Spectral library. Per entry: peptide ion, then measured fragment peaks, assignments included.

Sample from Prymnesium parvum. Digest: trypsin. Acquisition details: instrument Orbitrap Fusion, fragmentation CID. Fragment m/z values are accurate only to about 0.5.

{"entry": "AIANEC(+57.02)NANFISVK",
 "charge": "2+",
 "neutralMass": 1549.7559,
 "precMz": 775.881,
 "mz": [315.17, 333.19, 446.30, 471.13, 482.31, 499.20, 562.21, 584.25, 589.45, 591.27, 593.38, 639.58, 642.30, 644.29, 646.44, 648.32, 654.38, 659.28, 661.36, 666.27, 674.80, 675.23, 683.86, 707.46, 739.34, 744.35, 745.36, 748.34, 756.13, 757.33, 757.84, 758.46, 758.86, 766.41, 766.88, 767.33, 788.20, 789.38, 806.41, 807.28, 827.25, 844.48, 892.45, 904.41, 905.41, 941.45, 958.36, 983.46, 1034.59, 1052.52, 1088.55, 1105.28, 1105.70, 1181.61, 1184.59, 1201.48, 1202.52, 1218.63, 1287.59, 1295.63, 1305.67, 1366.68, 1386.80, 1404.67],
 "intensity": [8, 86, 48, 6, 7, 22, 6, 7, 7, 8, 27, 6, 11, 6, 7, 43, 10, 10, 11, 8, 7, 22, 100, 46, 9, 66, 36, 14, 7, 23, 12, 11, 6, 23, 42, 41, 8, 6, 21, 12, 17, 19, 39, 10, 6, 7, 13, 7, 11, 95, 19, 10, 22, 34, 7, 35, 6, 56, 7, 30, 7, 15, 7, 20],
 "ann": ["y3-H2O", "y3", "y4", "a5", "b5-NH3", "b5", "", "", "", "y10++", "y5", "", "b6-NH3", "", "", "y11++", "", "b6", "", "", "y12-H2O++", "", "y12++", "y6", "", "", "", "", "", "", "", "", "", "", "precursor-H2O++", "", "", "", "", "", "", "b8", "y8", "", "", "b9-NH3", "b9", "", "y9-H2O", "y9", "b10-NH3", "", "", "y10", "", "", "", "b11", "b12-H2O", "y11", "b12", "y12", "b13-H2O", "b13"]}
Confidence: very high

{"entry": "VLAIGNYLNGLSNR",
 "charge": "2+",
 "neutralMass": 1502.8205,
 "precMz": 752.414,
 "mz": [260.95, 261.25, 277.14, 284.25, 341.13, 348.09, 356.13, 369.15, 373.24, 376.22, 397.31, 454.27, 458.23, 476.19, 486.33, 489.30, 546.32, 551.24, 560.21, 610.79, 617.55, 618.30, 646.40, 660.36, 660.72, 686.50, 687.40, 695.31, 714.33, 727.14, 727.74, 728.38, 731.39, 734.36, 735.33, 736.90, 740.28, 742.86, 743.45, 743.99, 758.43, 759.23, 773.38, 799.44, 800.55, 844.67, 886.48, 936.39, 936.73, 941.47, 958.61, 985.86, 992.03, 999.42, 1017.45, 1028.87, 1050.60, 1054.77, 1107.62, 1112.57, 1128.42, 1128.85, 1130.65, 1291.75],
 "intensity": [12, 16, 23, 24, 12, 11, 11, 13, 65, 46, 16, 12, 39, 77, 35, 18, 42, 12, 15, 12, 16, 13, 55, 28, 20, 40, 25, 15, 23, 12, 18, 12, 28, 27, 16, 24, 19, 33, 61, 20, 19, 12, 43, 11, 13, 16, 32, 14, 14, 19, 16, 11, 13, 17, 15, 11, 32, 12, 100, 19, 14, 18, 60, 14],
 "ann": ["", "", "", "b3", "", "", "", "", "", "y3", "b4", "b5", "", "", "", "y4", "y5", "", "", "", "", "", "y12++", "y6", "", "", "", "", "b7-NH3", "", "", "", "b7", "", "", "", "", "", "precursor-H2O++", "", "", "", "y7", "", "", "b8", "", "y8", "", "b9-NH3", "b9", "", "", "", "", "", "y9", "", "y10", "", "", "", "", "y12"]}
Confidence: very high

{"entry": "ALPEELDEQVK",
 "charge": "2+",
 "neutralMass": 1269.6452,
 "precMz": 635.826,
 "mz": [246.17, 247.17, 284.09, 285.14, 373.17, 375.22, 394.23, 412.22, 450.20, 451.25, 454.20, 486.29, 487.18, 491.16, 491.73, 495.38, 503.31, 504.26, 514.45, 514.78, 515.30, 530.47, 542.09, 543.78, 544.28, 546.07, 549.68, 564.29, 587.51, 589.35, 608.21, 614.33, 617.25, 617.63, 618.09, 618.48, 619.32, 626.69, 627.22, 653.44, 726.40, 731.50, 745.48, 753.36, 768.42, 776.42, 783.32, 799.54, 830.42, 830.88, 840.39, 856.31, 856.62, 860.41, 861.36, 939.43, 970.59, 986.45, 1025.40, 1026.46, 1028.52, 1086.55, 1087.73, 1124.63],
 "intensity": [16, 3, 10, 3, 5, 6, 4, 8, 9, 3, 7, 5, 3, 4, 9, 3, 4, 14, 3, 34, 8, 5, 3, 100, 40, 3, 3, 8, 3, 4, 4, 3, 20, 4, 5, 13, 7, 8, 26, 3, 3, 3, 9, 4, 5, 4, 6, 6, 9, 5, 5, 6, 5, 9, 4, 5, 3, 3, 5, 3, 5, 8, 3, 7],
 "ann": ["y2", "", "", "", "", "", "", "", "", "", "", "", "", "", "", "", "y4", "", "", "", "", "", "", "y9++", "", "", "", "", "", "", "", "", "", "", "", "", "", "", "", "b6", "", "y6", "", "", "b7", "", "", "", "", "", "", "", "", "y7", "y7 iso1", "", "", "", "b9", "b9 iso1", "", "y9", "y9 iso1", "b10"]}
Confidence: very high